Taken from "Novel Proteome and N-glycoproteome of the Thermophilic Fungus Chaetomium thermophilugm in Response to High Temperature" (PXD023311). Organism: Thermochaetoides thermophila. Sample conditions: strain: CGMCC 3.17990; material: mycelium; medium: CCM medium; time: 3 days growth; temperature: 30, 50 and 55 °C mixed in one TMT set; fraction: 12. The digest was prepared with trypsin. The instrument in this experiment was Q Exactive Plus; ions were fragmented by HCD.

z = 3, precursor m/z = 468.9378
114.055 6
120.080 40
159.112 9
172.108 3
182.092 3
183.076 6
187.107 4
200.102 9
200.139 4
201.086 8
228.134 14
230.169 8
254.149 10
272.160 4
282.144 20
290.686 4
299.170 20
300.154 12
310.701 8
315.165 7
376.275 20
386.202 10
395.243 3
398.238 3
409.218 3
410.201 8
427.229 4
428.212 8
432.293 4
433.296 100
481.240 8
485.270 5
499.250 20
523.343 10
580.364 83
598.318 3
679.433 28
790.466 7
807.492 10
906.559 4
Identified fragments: 376.275 y1 | 433.296 y2 | 580.364 y3 | 290.686 y3²⁺ | 679.433 y4 | 807.492 y5 | 906.559 y6 | 114.055 b1 | 201.086 b2 | 300.154 b3 | 428.212 b4 | 499.250 b5 | 598.318 b6 | 790.466 y5-NH3 | 183.076 b2-H2O | 282.144 b3-H2O | 410.201 b4-H2O | 481.240 b5-H2O | 272.160 a3 | 159.112 internal SV-CO | 172.108 internal QA-CO | 187.107 internal SV | 200.102 internal QA | 200.139 internal VQ-CO | 228.134 internal VQ | 299.170 internal VQA | 315.165 internal SVQ | 386.202 internal SVQA | 398.238 internal VQAV | 427.229 internal QAVQ | 120.080 imm F | 230.169 tag ion
Hits:
#1 [+42.0106]-ASVQAVQVFGK[+229.1629], probability 99%
Modifications: acetylation on the N-terminus and a TMT 6/10/11-plex tag on K11; Formula: C61[13C]4H106N15[15N]O18; Calculated monoisotopic mass: 1403.7976 Da; Precursor mass error: -4.3 ppm; Intensity explained: 92%; Cleavages seen: 10 of 10; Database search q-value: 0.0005; Protein match: 40S ribosomal protein S16-like protein (CTHT_0054540, G0SBR7); Protein's organism: Chaetomium thermophilum; Observed mass: 1403.792 Da